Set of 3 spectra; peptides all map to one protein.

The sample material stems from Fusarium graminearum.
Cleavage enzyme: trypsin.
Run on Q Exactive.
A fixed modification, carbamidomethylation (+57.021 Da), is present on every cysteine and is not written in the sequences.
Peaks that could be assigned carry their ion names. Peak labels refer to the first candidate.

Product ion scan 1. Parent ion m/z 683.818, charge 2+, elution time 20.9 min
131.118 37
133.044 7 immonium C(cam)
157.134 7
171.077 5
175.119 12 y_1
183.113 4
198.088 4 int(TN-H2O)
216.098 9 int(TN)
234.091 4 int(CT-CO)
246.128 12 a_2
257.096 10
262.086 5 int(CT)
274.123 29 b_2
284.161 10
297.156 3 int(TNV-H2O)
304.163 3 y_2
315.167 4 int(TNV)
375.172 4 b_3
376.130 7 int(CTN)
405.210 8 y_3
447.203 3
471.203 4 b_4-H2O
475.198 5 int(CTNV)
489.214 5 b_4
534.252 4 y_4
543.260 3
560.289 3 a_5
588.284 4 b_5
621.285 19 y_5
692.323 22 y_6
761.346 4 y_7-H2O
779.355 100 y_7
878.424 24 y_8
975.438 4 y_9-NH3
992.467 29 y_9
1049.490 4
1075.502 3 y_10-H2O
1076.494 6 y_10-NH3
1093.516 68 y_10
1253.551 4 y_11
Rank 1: LCTNVSASETER
Match confidence: 99%

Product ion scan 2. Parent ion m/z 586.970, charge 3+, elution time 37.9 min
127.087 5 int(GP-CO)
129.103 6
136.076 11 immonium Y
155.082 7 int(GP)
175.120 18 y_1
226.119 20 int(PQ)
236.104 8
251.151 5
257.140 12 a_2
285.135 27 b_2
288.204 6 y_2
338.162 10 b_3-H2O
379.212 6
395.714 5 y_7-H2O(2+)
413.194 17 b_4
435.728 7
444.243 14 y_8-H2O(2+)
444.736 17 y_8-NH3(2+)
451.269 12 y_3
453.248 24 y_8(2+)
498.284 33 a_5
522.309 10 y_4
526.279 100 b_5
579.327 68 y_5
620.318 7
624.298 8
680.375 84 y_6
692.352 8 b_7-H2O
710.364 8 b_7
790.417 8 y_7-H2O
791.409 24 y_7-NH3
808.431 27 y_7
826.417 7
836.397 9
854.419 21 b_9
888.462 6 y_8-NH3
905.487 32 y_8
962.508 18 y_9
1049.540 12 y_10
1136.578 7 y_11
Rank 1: HFAGLPSSGPQTGAYLR
Match confidence: 99%

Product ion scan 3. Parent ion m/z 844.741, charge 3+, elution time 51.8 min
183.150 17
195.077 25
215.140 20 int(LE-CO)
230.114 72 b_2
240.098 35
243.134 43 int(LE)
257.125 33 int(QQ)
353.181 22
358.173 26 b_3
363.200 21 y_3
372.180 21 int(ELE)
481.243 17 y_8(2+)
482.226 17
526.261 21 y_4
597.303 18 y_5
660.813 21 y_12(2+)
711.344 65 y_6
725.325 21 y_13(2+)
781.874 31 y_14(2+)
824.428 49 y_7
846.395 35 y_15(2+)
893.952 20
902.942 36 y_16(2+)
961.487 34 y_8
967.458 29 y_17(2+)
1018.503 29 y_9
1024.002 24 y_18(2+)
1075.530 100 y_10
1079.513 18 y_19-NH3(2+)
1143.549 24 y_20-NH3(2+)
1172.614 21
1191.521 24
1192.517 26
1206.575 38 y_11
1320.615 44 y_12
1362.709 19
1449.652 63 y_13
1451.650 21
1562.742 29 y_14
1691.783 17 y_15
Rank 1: TQQQLELEIENMGGHLNAYTSR
Match confidence: 99%

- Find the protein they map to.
  mitochondrial processing peptidase (FUG_LOCUS258044, A0A2H3HA38, Gibberella zeae).

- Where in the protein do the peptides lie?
  TQQQLELEIENMGGHLNAYTSR (97-118), HFAGLPSSGPQTGAYLR (241-257), LCTNVSASETER (374-385).

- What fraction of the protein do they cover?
  11% (51 of 474 residues).